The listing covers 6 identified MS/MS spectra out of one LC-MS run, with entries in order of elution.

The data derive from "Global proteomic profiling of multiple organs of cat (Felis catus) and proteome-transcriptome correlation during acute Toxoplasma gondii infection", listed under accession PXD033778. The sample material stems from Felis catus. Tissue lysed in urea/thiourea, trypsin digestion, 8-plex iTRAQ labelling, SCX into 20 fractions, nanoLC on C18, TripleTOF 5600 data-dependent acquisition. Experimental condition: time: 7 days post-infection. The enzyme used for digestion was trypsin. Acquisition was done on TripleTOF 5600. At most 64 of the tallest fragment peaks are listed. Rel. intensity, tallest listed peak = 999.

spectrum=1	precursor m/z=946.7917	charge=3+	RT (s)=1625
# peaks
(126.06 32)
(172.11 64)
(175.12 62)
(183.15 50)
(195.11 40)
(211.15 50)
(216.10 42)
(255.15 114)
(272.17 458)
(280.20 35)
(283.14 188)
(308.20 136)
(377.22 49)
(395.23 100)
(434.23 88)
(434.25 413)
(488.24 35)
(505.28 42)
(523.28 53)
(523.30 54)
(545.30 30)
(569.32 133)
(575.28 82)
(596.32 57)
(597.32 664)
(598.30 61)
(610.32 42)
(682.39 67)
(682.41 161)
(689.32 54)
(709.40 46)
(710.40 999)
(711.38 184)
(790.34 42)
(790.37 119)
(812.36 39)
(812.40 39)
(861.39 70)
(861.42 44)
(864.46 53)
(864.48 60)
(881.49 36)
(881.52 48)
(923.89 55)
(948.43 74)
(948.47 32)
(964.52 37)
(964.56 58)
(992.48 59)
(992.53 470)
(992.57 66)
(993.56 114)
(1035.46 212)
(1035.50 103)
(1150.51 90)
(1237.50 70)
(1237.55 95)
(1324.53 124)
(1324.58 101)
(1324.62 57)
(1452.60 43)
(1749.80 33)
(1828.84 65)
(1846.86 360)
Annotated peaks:
175.12	y1
183.15	int IP-CO
195.11	int PP
211.15	int IP
216.10	int SQ
255.15	y2-NH3
272.17	y2
283.14	int PGQ
308.20	int PPL
395.23	int PPLS
434.25	b1
488.24	y4
569.32	a2
575.28	y5
597.32	b2
610.32	int PPLSQS
682.41	a3
689.32	y6
710.40	b3
790.37	y7
861.39	y8
864.48	b5
948.43	y9
992.53	b6
1035.46	y10
1150.51	y11
1237.55	y12
1324.58	y13
1452.60	y14
1749.80	y17
1828.84	y18-H2O
1846.86	y18
Top hit: [iTRAQ8plex]-EYIPGQPPLSQSSDSSATNSSEPR (prob. 0.99)
Precursor mass error: -3.1 ppm

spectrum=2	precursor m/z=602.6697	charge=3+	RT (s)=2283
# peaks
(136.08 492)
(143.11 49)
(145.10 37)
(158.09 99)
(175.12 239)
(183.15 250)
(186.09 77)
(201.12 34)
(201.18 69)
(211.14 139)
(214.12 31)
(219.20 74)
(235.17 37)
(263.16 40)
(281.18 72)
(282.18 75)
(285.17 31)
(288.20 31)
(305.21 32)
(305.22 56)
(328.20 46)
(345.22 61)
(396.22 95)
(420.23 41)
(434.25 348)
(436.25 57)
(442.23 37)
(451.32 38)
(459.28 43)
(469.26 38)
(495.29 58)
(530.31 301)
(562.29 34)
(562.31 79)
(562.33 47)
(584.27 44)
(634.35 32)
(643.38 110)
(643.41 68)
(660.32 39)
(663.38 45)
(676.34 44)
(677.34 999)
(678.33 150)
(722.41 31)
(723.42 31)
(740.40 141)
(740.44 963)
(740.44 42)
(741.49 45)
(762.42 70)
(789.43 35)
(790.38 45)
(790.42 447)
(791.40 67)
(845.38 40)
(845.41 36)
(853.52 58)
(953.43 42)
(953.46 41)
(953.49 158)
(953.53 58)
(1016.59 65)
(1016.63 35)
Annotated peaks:
136.08	imm(Y)
158.09	y1-NH3
175.12	y1
183.15	int LP-CO
186.09	int AN
211.14	int LP
214.12	int NV
282.18	int PIA
305.21	cleaved tag
328.20	y3-NH3
345.22	y3
396.22	int PIAN
434.25	b1
442.23	y4-NH3
495.29	int PIANV
530.31	y5
562.31	b2
643.38	y6
660.32	b3-NH3
677.34	b3
723.42	y7-NH3
740.44	y7
790.42	b4
853.52	y8
953.49	b5
1016.59	y9
Top hit: [iTRAQ8plex]-EQDIYLPIANVAR (prob. 0.99)
Precursor mass error: -6.5 ppm

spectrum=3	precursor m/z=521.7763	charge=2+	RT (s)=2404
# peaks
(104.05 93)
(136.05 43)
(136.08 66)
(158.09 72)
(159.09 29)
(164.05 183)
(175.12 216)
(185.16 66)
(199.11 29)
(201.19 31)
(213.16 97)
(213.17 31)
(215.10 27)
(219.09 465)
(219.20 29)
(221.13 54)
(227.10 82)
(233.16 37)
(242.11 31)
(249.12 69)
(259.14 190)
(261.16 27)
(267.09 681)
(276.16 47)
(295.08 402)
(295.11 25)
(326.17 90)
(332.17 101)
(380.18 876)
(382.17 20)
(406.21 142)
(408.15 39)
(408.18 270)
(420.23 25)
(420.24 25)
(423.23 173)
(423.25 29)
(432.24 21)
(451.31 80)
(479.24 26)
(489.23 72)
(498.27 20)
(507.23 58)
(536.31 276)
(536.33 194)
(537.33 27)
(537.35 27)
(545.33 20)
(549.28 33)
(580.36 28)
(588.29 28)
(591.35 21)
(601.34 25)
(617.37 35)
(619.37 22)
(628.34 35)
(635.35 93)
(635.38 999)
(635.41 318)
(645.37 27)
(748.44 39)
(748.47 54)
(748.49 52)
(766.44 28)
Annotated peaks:
104.05	imm(M)
158.09	y1-NH3
175.12	y1
259.14	y2-NH3
276.16	y2
406.21	y3-NH3
408.15	b3
423.23	y3
507.23	b4
536.31	y4
617.37	y5-H2O
635.38	y5
Top hit: [Acetyl]-M[Oxidation]AFVLFTR (prob. 0.90)
Precursor mass error: +6.0 ppm

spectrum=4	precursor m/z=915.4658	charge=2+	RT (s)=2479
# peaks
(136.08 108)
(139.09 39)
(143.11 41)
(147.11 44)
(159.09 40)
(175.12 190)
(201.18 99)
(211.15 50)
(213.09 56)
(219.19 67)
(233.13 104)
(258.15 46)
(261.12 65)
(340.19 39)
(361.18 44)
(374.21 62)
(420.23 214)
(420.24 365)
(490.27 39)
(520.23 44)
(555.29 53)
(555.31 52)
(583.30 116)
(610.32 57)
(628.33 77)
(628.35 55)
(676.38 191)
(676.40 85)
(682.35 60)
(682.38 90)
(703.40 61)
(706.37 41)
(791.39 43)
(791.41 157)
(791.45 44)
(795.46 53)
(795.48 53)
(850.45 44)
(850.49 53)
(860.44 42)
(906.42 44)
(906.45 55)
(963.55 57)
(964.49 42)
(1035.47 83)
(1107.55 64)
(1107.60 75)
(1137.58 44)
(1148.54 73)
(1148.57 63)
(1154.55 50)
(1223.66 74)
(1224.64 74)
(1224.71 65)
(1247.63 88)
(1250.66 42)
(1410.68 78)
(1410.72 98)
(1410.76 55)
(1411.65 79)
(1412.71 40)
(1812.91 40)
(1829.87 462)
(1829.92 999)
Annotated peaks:
136.08	imm(Y)
175.12	y1
420.24	b1
555.31	a2
583.30	b2
676.38	y6
682.38	b3
791.41	y7
795.46	b4
906.42	y8
906.45	precursor-H2O 2+
1035.47	y9
1148.57	y10
1154.55	b7
1247.63	y11
1410.68	y12
1829.92	precursor
Top hit: [iTRAQ8plex]-DYVIEDDVSMAIR (prob. 0.99)
Precursor mass error: -0.7 ppm

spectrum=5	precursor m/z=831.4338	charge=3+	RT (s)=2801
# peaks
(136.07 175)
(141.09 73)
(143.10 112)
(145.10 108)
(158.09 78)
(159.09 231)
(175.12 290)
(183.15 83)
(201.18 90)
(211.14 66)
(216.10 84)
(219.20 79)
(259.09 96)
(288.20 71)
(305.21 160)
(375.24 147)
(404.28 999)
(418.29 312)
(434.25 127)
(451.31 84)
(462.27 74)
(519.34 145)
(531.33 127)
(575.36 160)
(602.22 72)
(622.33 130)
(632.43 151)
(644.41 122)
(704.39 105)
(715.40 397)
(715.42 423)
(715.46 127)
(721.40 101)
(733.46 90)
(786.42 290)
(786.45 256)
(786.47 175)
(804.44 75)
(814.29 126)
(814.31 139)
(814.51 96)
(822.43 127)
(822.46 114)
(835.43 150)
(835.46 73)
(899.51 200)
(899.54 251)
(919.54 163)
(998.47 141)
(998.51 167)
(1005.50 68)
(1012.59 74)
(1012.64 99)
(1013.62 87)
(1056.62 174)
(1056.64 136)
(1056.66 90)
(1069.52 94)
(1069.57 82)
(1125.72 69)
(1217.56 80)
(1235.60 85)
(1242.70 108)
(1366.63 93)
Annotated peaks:
136.07	imm(Y)
158.09	y1-NH3
175.12	y1
288.20	y2
305.21	cleaved tag
375.24	y3
418.29	b1
462.27	y4
519.34	b2
575.36	y5
632.43	b3
704.39	y6
715.46	b4-H2O
733.46	b4
835.43	y7
919.54	b6
998.51	y8
1069.52	y9
Top hit: [iTRAQ8plex]-LTLTADTSTNTAYMELSSLR (prob. 0.99)
Precursor mass error: +0.5 ppm

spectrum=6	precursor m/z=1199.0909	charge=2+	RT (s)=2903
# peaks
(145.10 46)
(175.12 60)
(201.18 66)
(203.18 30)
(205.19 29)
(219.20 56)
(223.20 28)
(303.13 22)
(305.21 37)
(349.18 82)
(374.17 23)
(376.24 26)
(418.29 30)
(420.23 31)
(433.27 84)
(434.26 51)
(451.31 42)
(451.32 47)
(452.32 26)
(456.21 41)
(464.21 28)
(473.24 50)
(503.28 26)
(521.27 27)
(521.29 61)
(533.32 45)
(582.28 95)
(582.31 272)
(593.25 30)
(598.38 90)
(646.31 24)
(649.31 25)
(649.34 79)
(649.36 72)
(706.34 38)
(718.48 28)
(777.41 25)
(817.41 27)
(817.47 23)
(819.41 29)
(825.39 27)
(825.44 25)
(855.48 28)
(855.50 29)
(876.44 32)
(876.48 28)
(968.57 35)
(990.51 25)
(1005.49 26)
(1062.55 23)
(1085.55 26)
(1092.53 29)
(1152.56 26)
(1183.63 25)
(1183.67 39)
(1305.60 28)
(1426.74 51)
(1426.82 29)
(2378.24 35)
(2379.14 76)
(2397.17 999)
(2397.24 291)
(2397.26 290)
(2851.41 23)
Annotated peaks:
175.12	y1
349.18	y3
433.27	b1
464.21	y4
593.25	y5
649.34	b3
706.34	y6
777.41	b4
819.41	y7
876.48	b5
990.51	b6
1005.49	y8
1092.53	y9
2397.17	precursor
Top hit: [iTRAQ8plex]-QTDQVNWESWLLEDSSR (prob. 0.90)
Precursor mass error: +5.1 ppm